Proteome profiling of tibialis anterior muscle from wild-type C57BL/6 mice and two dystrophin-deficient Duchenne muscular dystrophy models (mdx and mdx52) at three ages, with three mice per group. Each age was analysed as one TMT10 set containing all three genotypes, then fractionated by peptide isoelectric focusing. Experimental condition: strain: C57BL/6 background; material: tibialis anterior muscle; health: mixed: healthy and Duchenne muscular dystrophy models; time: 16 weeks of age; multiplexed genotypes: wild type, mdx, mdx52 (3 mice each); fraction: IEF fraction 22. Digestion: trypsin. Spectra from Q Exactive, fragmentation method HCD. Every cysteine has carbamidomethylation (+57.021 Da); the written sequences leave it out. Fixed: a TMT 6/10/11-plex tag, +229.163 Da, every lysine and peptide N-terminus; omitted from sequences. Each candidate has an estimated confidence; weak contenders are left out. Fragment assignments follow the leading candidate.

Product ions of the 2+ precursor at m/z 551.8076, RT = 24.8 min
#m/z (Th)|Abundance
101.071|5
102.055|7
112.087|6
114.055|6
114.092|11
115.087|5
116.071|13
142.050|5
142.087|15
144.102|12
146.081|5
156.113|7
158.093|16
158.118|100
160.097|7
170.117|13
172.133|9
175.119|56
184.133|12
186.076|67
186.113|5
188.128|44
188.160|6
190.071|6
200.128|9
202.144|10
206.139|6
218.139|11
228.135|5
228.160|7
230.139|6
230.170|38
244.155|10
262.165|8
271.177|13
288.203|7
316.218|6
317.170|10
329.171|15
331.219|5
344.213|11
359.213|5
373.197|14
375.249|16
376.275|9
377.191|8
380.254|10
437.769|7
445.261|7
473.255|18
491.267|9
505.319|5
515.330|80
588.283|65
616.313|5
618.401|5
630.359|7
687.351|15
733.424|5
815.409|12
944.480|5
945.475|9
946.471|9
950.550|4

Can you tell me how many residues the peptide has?
7 residues in total.

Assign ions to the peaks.
175.119	y1 +R
288.203	y2 +L
515.330	y4 +VQ
630.359	y5 +D
344.213	b1 +N
473.255	b2 +E
588.283	b3 +D
687.351	b4 +V
815.409	b5 +Q
158.093	y1-NH3
271.177	y2-NH3
316.218	a1
445.261	a2
101.071	Imm-Q
102.055	Imm-E
112.087	Imm-R-NH3
230.170	whole tag

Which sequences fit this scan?
NEDVQLR
Match probability: 99%
Lower-ranked matches: none in contention

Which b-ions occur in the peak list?
b1, b2, b3, b4 and b5.